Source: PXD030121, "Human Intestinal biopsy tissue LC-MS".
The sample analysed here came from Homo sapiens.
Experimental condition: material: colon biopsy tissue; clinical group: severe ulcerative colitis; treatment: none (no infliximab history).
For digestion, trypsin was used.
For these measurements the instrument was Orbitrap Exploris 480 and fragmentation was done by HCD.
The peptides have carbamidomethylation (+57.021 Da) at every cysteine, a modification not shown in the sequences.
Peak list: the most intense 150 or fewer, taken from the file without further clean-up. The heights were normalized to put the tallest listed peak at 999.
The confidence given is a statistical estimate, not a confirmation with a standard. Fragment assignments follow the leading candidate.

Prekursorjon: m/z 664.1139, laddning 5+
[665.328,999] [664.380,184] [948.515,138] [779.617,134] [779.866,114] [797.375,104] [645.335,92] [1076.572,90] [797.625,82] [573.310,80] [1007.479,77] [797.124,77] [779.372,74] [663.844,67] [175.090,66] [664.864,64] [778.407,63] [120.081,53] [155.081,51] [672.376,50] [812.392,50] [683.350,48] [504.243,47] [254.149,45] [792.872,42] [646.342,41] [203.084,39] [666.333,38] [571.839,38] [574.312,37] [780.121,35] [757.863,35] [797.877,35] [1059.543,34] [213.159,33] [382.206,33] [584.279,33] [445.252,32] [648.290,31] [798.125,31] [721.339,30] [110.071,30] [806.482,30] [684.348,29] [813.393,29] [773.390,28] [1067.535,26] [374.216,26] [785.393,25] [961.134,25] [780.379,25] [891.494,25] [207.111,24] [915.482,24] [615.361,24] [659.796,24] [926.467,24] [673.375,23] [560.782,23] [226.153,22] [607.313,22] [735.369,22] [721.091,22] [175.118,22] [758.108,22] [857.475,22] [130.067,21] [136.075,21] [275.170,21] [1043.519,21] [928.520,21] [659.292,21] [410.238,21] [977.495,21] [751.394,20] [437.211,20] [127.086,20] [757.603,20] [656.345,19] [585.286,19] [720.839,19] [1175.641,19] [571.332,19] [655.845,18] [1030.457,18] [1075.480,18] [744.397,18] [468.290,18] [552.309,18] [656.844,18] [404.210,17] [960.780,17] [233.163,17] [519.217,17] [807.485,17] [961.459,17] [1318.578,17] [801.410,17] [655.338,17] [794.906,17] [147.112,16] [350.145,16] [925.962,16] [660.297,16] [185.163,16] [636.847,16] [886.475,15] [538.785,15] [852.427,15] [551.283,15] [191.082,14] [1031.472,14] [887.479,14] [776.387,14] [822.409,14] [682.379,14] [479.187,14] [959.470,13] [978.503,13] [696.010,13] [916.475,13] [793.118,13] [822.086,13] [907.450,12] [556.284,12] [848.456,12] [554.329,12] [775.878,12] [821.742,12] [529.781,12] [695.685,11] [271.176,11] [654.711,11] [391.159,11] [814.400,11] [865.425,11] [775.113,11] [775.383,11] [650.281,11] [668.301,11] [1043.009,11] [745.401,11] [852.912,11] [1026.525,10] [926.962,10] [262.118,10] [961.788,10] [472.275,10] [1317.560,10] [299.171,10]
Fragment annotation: y1 = 175.118, y4 = 468.290, y7 = 806.482, y8^2 = 472.275, y9^2 = 529.781, y13^2 = 751.394, y14^2 = 794.906, y15^2 = 852.427, y16^2 = 925.962, y18^2 = 1043.009, y18^3 = 695.685, y21^3 = 821.742, y23^3 = 907.450, y24^3 = 960.780, b2 = 203.084, a2 = 175.090, a3 = 262.118, imm. H = 110.071, imm. F = 120.081, y7+i = 807.485, y16^2+i = 926.467, y16^2+2i = 926.962, y18^2+i = 1043.519
Assignment: MASFCQEHLQPHFDSPAFQDHPLQPPVR
Confidence: 0.90
Close rivals: none close
Modifications: only the fixed ones | Calculated mass: 3315.5342 Da | Mass error: -0.3 ppm | Share of listed intensity explained: 9% | Cleavages seen: 14 of 27 | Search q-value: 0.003 | Source protein: E3 ubiquitin/ISG15 ligase TRIM25 (TRIM25, Q14258) | Position in protein: 123-150 | Species: Homo sapiens | Observed mass: 3315.533 Da | Order taken from the database: M1-A2, S3-F4, Q6-E7, H8-Q10, P11-H12, P16-Q19, P22-Q24, P25-V27